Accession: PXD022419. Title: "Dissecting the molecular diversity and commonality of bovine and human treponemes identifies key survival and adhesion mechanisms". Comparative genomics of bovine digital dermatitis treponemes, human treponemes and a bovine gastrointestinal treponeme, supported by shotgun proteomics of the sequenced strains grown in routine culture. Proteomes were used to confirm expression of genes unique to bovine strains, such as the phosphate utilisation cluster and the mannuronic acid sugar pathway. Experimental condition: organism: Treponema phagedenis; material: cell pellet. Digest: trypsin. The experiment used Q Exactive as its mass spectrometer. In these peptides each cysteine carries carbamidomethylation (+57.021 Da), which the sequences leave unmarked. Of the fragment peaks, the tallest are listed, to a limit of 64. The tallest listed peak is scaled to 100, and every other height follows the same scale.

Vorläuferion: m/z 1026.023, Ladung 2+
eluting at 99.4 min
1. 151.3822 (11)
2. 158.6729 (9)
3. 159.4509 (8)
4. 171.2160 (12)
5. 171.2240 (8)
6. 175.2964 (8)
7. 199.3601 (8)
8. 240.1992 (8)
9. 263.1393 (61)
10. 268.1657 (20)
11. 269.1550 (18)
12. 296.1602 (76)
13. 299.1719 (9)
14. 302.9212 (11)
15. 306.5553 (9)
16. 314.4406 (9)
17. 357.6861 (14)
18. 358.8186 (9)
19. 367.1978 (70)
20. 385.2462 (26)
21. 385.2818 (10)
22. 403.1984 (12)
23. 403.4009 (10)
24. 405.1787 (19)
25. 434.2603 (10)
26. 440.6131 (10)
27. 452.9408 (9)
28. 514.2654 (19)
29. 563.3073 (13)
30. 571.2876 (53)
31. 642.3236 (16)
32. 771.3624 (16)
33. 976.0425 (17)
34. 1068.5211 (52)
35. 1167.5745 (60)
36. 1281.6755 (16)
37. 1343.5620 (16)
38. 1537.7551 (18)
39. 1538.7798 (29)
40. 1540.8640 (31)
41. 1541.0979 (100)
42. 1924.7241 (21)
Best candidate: [Gln->pyro-Glu]-QAIAFGAEIVYENVESLSK [99%]
Modifications: cyclisation to pyroglutamate on the N-terminus; Formula: C93H143N21O31; Calculated mass: 2050.0259 Da; Share of listed intensity explained: 44%; Backbone bonds with an ion: 9 of 18; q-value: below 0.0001; Observed mass: 2050.031 Da
Labelled peaks:
263.14	internal VY
268.17	a3
296.16	b3
367.20	b4
405.18	internal FGAE
434.26	y4
514.27	b5
563.31	y5
571.29	b6
642.32	b7
771.36	b8
1068.52	y9